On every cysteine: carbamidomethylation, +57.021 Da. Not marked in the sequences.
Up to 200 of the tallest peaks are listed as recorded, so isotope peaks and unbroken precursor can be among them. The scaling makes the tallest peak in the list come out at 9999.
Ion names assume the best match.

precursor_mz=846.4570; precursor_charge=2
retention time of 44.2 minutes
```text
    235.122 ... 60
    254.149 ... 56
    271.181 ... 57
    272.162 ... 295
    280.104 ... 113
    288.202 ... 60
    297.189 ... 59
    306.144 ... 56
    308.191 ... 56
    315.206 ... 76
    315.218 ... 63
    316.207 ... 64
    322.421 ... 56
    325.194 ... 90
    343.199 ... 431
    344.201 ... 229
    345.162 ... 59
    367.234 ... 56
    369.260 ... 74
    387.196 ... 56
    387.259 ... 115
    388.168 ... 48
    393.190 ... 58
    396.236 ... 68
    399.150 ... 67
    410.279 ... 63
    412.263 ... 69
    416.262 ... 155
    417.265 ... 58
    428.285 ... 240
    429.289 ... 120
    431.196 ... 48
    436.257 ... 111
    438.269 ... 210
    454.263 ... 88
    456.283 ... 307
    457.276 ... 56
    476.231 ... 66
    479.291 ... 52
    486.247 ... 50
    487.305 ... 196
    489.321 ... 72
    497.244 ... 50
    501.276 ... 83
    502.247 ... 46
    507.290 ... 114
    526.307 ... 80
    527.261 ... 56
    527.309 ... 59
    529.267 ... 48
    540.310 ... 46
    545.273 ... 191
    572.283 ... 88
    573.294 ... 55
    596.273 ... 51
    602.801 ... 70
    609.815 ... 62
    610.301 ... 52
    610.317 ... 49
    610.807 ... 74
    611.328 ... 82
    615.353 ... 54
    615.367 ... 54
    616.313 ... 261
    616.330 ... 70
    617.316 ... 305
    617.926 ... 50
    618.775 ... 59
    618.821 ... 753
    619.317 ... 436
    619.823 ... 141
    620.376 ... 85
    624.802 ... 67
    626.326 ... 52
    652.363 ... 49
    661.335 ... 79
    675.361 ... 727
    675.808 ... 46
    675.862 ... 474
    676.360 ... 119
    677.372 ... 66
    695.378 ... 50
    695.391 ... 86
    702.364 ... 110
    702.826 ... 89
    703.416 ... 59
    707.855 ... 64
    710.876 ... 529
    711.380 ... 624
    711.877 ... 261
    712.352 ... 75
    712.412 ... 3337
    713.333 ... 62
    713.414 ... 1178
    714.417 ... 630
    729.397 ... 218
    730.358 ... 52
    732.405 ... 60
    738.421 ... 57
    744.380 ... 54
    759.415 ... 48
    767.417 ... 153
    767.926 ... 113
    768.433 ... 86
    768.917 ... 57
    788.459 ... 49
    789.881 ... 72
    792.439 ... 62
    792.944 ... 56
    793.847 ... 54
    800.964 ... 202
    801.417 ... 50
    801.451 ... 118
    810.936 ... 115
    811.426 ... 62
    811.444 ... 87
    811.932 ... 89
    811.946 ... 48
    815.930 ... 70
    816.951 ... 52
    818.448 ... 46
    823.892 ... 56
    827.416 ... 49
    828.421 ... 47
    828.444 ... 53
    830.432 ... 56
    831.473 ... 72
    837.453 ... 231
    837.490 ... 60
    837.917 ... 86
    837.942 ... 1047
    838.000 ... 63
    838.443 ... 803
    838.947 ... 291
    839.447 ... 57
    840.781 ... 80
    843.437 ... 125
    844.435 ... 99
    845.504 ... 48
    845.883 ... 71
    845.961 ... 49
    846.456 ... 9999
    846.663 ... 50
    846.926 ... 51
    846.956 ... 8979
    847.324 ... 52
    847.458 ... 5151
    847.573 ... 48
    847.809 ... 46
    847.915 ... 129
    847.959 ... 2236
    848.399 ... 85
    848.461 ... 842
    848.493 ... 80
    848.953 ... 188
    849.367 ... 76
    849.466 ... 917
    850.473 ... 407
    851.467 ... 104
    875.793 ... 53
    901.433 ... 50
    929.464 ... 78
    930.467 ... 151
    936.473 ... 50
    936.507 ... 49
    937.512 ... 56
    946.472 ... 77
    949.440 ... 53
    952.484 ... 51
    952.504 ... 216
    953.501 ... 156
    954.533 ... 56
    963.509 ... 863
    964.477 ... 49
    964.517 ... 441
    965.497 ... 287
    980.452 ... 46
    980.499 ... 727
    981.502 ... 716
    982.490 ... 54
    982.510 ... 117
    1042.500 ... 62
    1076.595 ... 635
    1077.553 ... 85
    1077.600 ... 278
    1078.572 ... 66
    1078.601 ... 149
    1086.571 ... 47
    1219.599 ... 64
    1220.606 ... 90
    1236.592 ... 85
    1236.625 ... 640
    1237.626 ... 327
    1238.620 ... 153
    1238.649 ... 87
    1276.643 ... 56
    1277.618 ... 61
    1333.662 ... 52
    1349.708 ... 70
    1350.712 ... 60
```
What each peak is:
y2 +LR	288.202
y3 +Q	416.262
y4 +A	487.305
y5 +Q	615.353
y6 +P	712.412
y7 +H	849.466
y8 +N	963.509
y9 +L	1076.595
y10 +C	1236.625
y10++	618.821
y11 +I	1349.708
y11++	675.361
y12++ +A	710.876
y13++ +L	767.417
y14++ +S	810.936
b3 +ASL	272.162
b4 +A	343.199
b5 +I	456.283
b6 +C	616.313
b7 +L	729.397
b8 +N	843.437
b9 +H	980.499
b10 +P	1077.553
b12 +QA	1276.643
y2-NH3	271.181
y6-NH3	695.391
y8-NH3	946.472
y10-NH3	1219.599
y10-NH3++	610.301
y12-NH3++	702.364
b3-H2O	254.149
b4-H2O	325.194
b5-H2O	438.269
b7-H2O	711.380
a5	428.285
a9	952.504
precursor-H2O++	837.453
precursor-NH3++	837.942
precursor++	846.456
AIC internal	345.162
CLN internal	388.168
b4 M+1	344.201
y3 M+1	417.265
a5 M+1	429.289
y10-NH3++ M+1	610.807
y10++ M+1	619.317
y10++ M+2	619.823
y11++ M+1	675.862
y11++ M+2	676.360
y6 M+1	713.414
y6 M+2	714.417
y14++ M+1	811.444
y14++ M+2	811.946
precursor-NH3++ M+1	838.443
precursor-NH3++ M+2	838.947
precursor-NH3++ M+3	839.447
b8 M+1	844.435
precursor++ M+1	846.956
precursor++ M+2	847.458
y7 M+1	850.473
a9 M+1	953.501
y8 M+1	964.517
b9 M+1	981.502
b9 M+2	982.510
y9 M+1	1077.600
y9 M+2	1078.601
y10-NH3 M+1	1220.606
y10 M+1	1237.626
y10 M+2	1238.620
y11 M+1	1350.712
Candidates, best first:
  ASLAICLNHPQAQLR	0.99
Monoisotopic mass: 1690.8937 Da | Error: +3.4 ppm | Intensity explained: 79% | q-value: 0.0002 | Measured neutral mass: 1690.899 Da | Cleavage: one end was not made by the enzyme | Order not fixed by the main ion series: L14-R15

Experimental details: The specimen is from Adineta vaga. Digestion of the proteins employed trypsin. Acquired on timsTOF Pro.